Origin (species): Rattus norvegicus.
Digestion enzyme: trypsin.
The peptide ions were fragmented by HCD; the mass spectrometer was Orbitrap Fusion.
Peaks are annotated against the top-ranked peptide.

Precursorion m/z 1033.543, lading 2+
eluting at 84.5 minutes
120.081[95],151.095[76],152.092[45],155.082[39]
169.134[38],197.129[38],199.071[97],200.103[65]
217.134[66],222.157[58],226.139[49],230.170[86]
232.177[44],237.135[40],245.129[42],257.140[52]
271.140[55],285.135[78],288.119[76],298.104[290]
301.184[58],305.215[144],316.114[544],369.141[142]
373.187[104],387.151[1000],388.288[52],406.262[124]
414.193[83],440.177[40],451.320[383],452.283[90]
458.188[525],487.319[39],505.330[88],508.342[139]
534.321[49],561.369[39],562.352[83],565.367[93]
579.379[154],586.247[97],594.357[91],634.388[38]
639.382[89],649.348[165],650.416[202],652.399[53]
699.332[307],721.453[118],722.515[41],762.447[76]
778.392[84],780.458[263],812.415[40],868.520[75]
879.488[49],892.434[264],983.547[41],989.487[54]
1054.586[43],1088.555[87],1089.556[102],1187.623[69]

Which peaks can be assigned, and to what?
451.320,y1+
579.379,y2+
650.416,y3+
721.453,y4+
868.520,y5+
983.547,y6+
1054.586,y7+
316.114,b3+
387.151,b4+
458.188,b5+
586.247,b6+
699.332,b7+
812.415,b8+
561.369,y2-H2O+
562.352,y2-NH3+
298.104,b3-H2O+
369.141,b4-H2O+
440.177,b5-H2O+
288.119,a3+
200.103,int(AQ)
271.140,int(AAQ)
120.081,imm F
305.215,tag ion

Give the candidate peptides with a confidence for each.
(ac)-GSEAAQLLEAADFAAQK(tmtpro) (secure)

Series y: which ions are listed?
y1, y2, y3, y4, y5, y6 and y7.

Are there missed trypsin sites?
No missed sites.